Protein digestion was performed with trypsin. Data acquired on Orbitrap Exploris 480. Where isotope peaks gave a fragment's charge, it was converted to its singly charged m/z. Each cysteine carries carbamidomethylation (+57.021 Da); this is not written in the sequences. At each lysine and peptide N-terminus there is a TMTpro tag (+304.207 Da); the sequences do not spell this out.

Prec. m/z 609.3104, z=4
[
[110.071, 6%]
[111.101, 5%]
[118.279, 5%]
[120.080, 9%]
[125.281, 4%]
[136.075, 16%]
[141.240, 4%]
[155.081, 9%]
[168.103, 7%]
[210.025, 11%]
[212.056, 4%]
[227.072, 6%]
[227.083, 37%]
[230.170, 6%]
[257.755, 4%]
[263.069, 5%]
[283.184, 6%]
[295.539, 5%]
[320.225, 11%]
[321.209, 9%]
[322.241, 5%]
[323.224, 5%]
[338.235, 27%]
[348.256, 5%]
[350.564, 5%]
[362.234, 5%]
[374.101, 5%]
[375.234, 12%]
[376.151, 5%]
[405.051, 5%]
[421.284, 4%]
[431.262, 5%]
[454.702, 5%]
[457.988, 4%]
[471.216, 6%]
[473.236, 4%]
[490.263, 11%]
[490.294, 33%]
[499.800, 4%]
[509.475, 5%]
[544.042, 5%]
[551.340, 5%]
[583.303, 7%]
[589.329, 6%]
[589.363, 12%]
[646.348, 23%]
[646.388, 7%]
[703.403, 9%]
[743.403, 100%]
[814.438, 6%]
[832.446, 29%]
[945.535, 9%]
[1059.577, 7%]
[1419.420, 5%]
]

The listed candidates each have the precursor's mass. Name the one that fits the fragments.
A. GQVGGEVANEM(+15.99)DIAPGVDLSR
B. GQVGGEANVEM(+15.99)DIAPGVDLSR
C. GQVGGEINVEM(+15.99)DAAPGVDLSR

C, which is GQVGGEINVEM(+15.99)DAAPGVDLSR. Matching the b and y ions to the spectrum gives 12 for A, 12 for B and 14 for C.

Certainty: confident
Fragment assignments: y7 = 743.403, b2 = 490.294, b6 = 832.446, y6 = 646.348, b3 = 589.363, y3 = 375.234, y4 = 490.263, b7 = 945.535, int(PG) = 155.081, b5 = 703.403, b8 = 1059.577, b4 = 646.388, y8 = 814.438, y5 = 589.329, int(M(+15.99)D) = 263.069, b1 = 362.234, int(VEM(+15.99)) = 376.151, y4-NH3 = 473.236